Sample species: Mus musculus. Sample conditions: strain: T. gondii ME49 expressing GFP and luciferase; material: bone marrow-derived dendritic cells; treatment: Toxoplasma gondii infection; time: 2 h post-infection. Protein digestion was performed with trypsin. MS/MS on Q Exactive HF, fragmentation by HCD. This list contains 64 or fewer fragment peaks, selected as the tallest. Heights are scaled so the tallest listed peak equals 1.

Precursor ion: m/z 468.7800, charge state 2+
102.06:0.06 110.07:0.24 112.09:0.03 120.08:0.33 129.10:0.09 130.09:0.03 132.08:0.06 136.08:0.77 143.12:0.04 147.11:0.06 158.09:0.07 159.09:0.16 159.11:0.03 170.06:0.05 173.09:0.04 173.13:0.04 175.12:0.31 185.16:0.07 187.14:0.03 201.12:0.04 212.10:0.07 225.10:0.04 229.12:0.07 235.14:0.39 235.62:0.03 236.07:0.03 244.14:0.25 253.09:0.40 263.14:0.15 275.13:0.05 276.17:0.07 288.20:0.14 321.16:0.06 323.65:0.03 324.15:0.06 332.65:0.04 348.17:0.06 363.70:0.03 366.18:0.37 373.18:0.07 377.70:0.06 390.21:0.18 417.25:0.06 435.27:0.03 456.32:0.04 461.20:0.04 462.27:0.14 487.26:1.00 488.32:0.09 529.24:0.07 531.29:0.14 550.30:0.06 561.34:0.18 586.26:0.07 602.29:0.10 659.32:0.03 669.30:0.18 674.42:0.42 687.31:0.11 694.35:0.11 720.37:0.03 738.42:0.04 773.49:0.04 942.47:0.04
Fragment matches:
- 112.09: imm(R-NH3)
- 136.08: imm(Y)
- 158.09: y1-NH3
- 175.12: y1
- 235.14: a2
- 263.14: b2
- 462.27: y4
- 561.34: y5
- 674.42: y6
- 773.49: y7
Match: YVIVSTVR
Confidence in the match: 99%
Also possible: none found
PTMs: none | Elemental formula: C43H73N11O12 | Calculated mass: 935.5440 Da | Matched intensity: 30% | Cleavages seen: 5 of 7 | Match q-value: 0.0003 | Measured neutral mass: 935.545 Da | Residues whose order the peaks leave open: S5-V7
Probably co-isolated: DHLYGTLDPNTR, charge 3, m/z 467.90; its peaks: b2 253.09, y2 276.17, b3 366.18, y3 390.21, y4 487.26, b4 529.24, b5 586.26, y5 602.29, b6 687.31